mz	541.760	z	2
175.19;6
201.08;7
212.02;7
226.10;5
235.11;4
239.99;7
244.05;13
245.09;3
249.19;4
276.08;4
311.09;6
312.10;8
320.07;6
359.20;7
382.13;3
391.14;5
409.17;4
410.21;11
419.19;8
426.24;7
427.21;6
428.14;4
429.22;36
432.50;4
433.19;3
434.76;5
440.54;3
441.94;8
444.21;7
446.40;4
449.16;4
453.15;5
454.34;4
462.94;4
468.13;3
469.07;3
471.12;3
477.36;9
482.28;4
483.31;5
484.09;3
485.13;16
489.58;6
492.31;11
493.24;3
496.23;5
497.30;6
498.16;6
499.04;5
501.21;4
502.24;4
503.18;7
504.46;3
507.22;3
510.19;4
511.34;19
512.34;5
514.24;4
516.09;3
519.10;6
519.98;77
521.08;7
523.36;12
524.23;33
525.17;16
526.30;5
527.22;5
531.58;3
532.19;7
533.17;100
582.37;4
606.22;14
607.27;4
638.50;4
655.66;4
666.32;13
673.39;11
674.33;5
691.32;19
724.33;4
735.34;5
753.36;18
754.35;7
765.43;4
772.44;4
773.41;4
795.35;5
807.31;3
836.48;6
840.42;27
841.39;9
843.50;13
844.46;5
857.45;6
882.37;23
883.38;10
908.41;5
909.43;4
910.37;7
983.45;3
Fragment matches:
ion	m/z
y1	175.19
b2	201.08
y2	276.08
b3-H2O	312.10
y7²⁺	441.94
b4	477.36
y8²⁺	492.31
y4-H2O	501.21
p-H2O²⁺	533.17
y5	606.22
y5 iso1	607.27
y6-H2O	735.34
y6	753.36
y6 iso1	754.35
b7	807.31
y7	882.37
y7 iso1	883.38
b8	908.41
y8	983.45
Best hit: VTEFSNETR (prob. 0.99)
Mods: none; Theoretical neutral mass: 1081.5040 Da; Source protein: Oligopeptide transporter, OPT family (MXAN_3356, Q1D720); Protein positions: 501-509; Protein's organism: Myxococcus xanthus; Neutral mass: 1081.505 Da

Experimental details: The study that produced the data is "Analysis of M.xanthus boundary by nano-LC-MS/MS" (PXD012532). The sample under study is from Myxococcus xanthus DK 1622. Conditions of this sample: strain: DK1622; material: colony cells from interaction zone; medium: CTT agar (1.5%); pairing: wild type with wild type (non-boundary); genotype: wild type. Protein cleavage by trypsin. Precursors were fragmented using CID; instrument: LTQ Orbitrap Velos. Fragment masses are of low resolution, good to about 0.5 m/z.